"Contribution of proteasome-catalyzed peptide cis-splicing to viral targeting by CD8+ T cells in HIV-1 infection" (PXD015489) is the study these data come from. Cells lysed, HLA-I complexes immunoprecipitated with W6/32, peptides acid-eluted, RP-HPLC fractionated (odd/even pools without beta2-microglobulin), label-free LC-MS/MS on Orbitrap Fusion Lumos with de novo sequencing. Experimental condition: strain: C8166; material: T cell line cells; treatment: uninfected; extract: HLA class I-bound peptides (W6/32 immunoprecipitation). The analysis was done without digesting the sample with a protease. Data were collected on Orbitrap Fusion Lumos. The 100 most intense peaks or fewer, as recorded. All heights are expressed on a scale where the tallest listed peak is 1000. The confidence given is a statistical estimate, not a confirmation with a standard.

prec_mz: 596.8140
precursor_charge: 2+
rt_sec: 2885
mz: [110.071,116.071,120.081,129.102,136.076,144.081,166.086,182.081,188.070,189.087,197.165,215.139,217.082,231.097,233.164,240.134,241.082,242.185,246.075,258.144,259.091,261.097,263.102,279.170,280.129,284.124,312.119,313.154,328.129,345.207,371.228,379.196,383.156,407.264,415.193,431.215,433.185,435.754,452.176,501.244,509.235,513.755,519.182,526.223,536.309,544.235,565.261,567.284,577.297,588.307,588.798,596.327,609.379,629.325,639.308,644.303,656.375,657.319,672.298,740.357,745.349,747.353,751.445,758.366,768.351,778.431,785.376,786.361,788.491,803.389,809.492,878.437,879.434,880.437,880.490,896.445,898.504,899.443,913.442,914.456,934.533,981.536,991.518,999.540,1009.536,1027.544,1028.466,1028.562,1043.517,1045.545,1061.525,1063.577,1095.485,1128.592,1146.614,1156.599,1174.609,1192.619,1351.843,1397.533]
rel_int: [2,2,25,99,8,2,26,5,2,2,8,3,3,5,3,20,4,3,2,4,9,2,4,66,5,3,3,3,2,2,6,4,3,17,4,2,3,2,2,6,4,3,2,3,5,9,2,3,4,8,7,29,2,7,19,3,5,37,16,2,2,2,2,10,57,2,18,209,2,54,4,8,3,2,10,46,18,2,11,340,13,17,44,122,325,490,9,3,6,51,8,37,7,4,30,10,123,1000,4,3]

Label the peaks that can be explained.
166.086 y1+ | 279.170 y2+ | 407.264 y3+ | 536.309 y4+ | 778.431 y6+ | 934.533 y7+ | 1063.577 y8+ | 259.091 b2+ | 415.193 b3+ | 544.235 b4+ | 657.319 b5+ | 786.361 b6+ | 914.456 b7+ | 1027.544 b8+ | 241.082 b2-H2O+ | 526.223 b4-H2O+ | 639.308 b5-H2O+ | 768.351 b6-H2O+ | 896.445 b7-H2O+ | 1009.536 b8-H2O+ | 231.097 a2+ | 629.325 a5+ | 758.366 a6+ | 999.540 a8+ | 1192.619 parent+ | 240.134 int(EK-H2O) | 242.185 int(KL) | 258.144 int(EK) | 371.228 int(LEK) | 120.081 Imm-F

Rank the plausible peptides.
* EERELEKLF (confidence 99%)

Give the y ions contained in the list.
y1, y2, y3, y4, y6, y7 and y8.

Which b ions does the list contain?
b2, b3, b4, b5, b6, b7 and b8.

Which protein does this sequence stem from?
Securin (PTTG1, O95997), residues 151 to 159; it is shared, with other genes numbering 1.

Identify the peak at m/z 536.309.
The peak at m/z 536.309 is y4+: the last 4 residues (EKLF), charge 1+.